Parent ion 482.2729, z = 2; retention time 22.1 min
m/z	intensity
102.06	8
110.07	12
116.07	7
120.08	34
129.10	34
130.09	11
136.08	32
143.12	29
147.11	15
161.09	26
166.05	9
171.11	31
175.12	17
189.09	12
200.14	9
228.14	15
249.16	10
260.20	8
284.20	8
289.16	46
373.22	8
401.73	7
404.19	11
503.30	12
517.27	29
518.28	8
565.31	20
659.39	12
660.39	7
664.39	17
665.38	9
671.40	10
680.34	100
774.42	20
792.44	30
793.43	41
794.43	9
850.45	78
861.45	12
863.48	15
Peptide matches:
  IGIYLDNR, probability 90%
Chemical formula: C43H70N12O13 | Calculated mass: 962.5185 Da | Error: +13.2 ppm | Bonds covered: 7 of 7 | Taxon: Acididesulfobacillus acetoxydans | Order not shown by the fragments: none
Assignments:
102.06	8	n/a
110.07	12	n/a
116.07	7	n/a
120.08	34	n/a
129.10	34	n/a
130.09	11	n/a
136.08	32	Y immonium
143.12	29	a_2
147.11	15	n/a
161.09	26	n/a
166.05	9	n/a
171.11	31	b_2
175.12	17	y_1
189.09	12	n/a
200.14	9	n/a
228.14	15	n/a
249.16	10	n/a
260.20	8	n/a
284.20	8	b_3
289.16	46	y_2
373.22	8	n/a
401.73	7	n/a
404.19	11	y_3
503.30	12	n/a
517.27	29	y_4
518.28	8	n/a
565.31	20	n/a
659.39	12	n/a
660.39	7	n/a
664.39	17	n/a
665.38	9	n/a
671.40	10	n/a
680.34	100	y_5
774.42	20	n/a
792.44	30	n/a
793.43	41	y_6
794.43	9	n/a
850.45	78	y_7
861.45	12	n/a
863.48	15	n/a
Probably mixed in: TSDGVGWLK, charge 2, m/z 481.75; its peaks: 147.11 -> y_1 | 189.09 -> b_2 | 260.20 -> y_2 | 503.30 -> y_4 | 659.39 -> y_6 | 774.42 -> y_7 | 861.45 -> y_8

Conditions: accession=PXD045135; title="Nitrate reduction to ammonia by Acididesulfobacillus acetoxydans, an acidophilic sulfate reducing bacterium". The biological source of the sample is Acididesulfobacillus acetoxydans. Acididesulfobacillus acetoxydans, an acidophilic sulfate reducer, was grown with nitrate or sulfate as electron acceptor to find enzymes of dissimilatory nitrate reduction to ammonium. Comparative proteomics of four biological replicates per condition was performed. Experimental condition: strain: DSM 29876; material: cells; medium: anoxic basal medium with glycerol and yeast extract; time: mid-exponential phase; treatment: nitrate as electron acceptor (20 mM nitrate). The peptides come from proteins digested with trypsin. Peptides were fragmented with HCD and the spectra were recorded on Orbitrap Exploris 480.